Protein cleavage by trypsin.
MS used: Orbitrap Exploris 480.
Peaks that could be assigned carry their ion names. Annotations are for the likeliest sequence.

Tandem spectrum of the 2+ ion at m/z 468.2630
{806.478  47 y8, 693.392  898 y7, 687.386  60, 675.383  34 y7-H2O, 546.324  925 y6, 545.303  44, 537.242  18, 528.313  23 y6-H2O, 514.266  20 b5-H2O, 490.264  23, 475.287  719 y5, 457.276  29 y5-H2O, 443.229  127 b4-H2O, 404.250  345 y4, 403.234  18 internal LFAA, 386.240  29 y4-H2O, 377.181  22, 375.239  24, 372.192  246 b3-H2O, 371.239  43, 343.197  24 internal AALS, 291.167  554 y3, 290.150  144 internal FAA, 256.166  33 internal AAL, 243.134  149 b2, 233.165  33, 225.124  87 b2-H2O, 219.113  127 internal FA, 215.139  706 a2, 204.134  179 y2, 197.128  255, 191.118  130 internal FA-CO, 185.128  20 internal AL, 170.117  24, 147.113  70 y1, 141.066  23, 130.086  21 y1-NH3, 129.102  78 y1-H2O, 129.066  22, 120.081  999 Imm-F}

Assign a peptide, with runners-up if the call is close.
ELFAALSGK
Confidence: 99%

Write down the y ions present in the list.
y1, y2, y3, y4, y5, y6, y7 and y8.